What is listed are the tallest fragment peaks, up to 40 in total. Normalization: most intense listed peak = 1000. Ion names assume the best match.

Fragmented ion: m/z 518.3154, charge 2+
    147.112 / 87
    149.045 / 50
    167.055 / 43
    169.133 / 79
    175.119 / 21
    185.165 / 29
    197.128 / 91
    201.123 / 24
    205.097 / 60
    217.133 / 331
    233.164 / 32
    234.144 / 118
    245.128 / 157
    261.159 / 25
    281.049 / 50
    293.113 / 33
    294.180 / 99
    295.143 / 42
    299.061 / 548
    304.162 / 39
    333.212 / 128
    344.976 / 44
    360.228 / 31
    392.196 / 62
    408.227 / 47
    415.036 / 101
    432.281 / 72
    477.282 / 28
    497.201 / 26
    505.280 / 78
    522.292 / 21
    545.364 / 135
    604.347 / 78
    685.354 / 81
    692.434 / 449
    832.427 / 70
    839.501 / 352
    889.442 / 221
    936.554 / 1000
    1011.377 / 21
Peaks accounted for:
147.112 y1
169.133 a2
197.128 b2
217.133 internal PF-CO
233.164 internal FI-CO
234.144 y2
245.128 internal PF
261.159 internal FI
295.143 internal FF
333.212 y3
360.228 internal FIV
392.196 internal PFF
408.227 internal FFI
432.281 y4
505.280 internal PFFI
545.364 y5
604.347 b5
692.434 y6
839.501 y7
936.554 y8
Best match: VPFFIVVSK (high)
Modifications: none
Share of listed intensity explained: 68%
Bonds covered: 8 of 8
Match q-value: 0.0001
From protein: GTP-binding protein 2 (Gtpbp2, Q3UJK4)
Organism: Mus musculus

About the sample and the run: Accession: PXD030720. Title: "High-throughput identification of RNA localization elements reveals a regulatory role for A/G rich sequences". Sampled organism(s): Mus musculus. Proteins were proteolysed with trypsin. Note that the instrument was Q Exactive HF. Note that fragments of known charge are reported as if singly charged.